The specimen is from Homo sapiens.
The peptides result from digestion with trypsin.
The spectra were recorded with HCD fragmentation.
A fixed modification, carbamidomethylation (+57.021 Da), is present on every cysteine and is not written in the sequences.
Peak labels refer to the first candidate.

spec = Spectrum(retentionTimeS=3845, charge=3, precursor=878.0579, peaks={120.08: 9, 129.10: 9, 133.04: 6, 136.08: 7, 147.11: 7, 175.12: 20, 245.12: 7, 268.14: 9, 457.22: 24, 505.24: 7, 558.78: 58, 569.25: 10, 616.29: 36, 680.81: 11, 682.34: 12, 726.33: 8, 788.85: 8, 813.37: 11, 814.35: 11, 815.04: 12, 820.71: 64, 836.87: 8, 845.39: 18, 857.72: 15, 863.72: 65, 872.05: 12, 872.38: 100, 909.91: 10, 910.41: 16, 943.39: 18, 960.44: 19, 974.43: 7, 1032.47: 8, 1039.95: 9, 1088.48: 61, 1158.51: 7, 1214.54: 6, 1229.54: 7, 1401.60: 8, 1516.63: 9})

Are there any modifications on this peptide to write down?
Yes. Modification entry: carbamylation on the N-terminus.

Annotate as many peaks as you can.
immonium F (120.08), immonium C(cam) (133.04), y1 (175.12), y2-NH3 (245.12), b3 (457.22), y8(2+) (558.78), y4 (569.25), y9(2+) (616.29), y10(2+) (680.81), y5 (682.34), y12(2+) (788.85), y6 (813.37), b6 (814.35), y19(3+) (820.71), b13(2+) (836.87), y13(2+) (845.39), prec-H2O(3+) (872.05), prec-NH3(3+) (872.38), y14(2+) (909.91), y14(2+) isotope (910.41), b7 (943.39), y7 (960.44), y15(2+) (974.43), b16(2+) (1032.47), y16(2+) (1039.95), y17(2+) (1088.48), y9-NH3 (1214.54), b11 (1401.60), b12 (1516.63)

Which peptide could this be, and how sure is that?
[+43.0058]-EQRPMEELSEEDRFMLCFSR (0.99)